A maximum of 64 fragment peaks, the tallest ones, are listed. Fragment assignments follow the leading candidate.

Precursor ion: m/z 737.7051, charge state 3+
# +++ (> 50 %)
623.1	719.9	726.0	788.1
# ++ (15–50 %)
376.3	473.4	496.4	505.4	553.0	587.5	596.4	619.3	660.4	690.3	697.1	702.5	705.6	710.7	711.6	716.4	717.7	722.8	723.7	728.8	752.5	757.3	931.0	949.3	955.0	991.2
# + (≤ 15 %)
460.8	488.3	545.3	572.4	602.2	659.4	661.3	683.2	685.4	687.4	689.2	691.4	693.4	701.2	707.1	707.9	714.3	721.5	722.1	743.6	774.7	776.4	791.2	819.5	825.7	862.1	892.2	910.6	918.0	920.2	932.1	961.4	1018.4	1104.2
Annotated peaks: {"488.3": "y4", "587.5": "b9-H2O^2+", "596.4": "b9^2+", "619.3": "y5", "623.1": "b10-H2O^2+", "660.4": "b11^2+", "690.3": "y6", "691.4": "y6 isotope", "752.5": "b13-H2O^2+", "757.3": "b5", "788.1": "b14-H2O^2+", "791.2": "y7", "892.2": "y8", "949.3": "y9", "955.0": "b17^2+"}
Putative peptide: (tmt)-NNIADYALSAGTTAMNAQR (99%)
Molecular formula: C89[13C]4H152N27[15N]O32S
Calculated monoisotopic mass: 2210.0953 Da
Precursor mass error: -0.8 ppm
Intensity explained: 32%
Bonds covered: 9 of 18
From protein: Midasin (MDN1, Q9NU22)
Species: Homo sapiens
Order taken from the database: N1-D5, Y6-S9, N16-A17, Q18-R19

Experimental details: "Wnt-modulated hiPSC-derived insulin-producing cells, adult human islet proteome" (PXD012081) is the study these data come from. The biological material was derived from Homo sapiens. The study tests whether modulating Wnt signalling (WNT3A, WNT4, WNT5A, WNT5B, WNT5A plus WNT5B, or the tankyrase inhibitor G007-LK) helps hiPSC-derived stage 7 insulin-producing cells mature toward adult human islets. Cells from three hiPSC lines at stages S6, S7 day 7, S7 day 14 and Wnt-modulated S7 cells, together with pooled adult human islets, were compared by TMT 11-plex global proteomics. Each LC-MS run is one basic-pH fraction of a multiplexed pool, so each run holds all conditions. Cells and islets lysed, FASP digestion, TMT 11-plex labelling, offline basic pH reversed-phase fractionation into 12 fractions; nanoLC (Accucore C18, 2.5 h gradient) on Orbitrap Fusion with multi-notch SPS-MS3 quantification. Recorded for this sample: run type: fraction series; material: hiPSC-derived pancreatic endocrine cells and adult pancreatic islets (mixed in TMT pool); extract: basic pH reversed-phase peptide fraction. The digestion used trypsin. For these measurements the instrument was Orbitrap Fusion and fragmentation was done by CID. MS2 resolution: low (0.5 m/z tolerance).